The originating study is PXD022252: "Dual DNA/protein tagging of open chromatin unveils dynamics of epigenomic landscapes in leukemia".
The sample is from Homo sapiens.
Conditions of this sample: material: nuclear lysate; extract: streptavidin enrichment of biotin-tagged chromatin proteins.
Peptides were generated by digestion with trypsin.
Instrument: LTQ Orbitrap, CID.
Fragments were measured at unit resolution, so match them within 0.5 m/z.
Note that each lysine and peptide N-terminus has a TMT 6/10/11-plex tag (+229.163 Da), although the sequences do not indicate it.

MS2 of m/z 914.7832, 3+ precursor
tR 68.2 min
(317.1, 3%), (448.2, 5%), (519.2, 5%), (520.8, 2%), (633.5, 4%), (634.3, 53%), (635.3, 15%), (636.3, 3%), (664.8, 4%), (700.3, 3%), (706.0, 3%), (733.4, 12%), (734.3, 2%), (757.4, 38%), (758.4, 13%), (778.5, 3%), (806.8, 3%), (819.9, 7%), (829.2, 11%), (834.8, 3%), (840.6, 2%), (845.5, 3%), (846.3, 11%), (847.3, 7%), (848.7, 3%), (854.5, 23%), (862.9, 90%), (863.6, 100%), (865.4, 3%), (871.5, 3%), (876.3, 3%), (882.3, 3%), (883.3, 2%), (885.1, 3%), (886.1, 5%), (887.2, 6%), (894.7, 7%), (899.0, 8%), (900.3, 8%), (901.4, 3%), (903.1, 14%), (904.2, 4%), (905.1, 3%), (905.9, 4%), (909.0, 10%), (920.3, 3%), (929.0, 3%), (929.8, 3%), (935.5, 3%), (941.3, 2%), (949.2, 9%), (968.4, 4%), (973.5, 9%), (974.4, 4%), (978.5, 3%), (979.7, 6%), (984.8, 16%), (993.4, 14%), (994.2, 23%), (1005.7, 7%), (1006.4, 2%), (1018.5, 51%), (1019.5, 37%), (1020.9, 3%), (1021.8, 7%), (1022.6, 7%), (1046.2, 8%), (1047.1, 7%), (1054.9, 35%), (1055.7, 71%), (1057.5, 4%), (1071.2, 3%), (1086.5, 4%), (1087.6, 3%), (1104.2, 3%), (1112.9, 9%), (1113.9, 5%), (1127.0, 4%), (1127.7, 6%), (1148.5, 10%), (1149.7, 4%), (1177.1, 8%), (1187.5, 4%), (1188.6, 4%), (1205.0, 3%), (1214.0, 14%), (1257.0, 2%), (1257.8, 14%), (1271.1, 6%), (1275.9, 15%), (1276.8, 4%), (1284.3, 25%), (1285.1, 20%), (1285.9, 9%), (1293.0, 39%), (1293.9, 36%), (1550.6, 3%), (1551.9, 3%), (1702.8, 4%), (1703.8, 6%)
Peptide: unassigned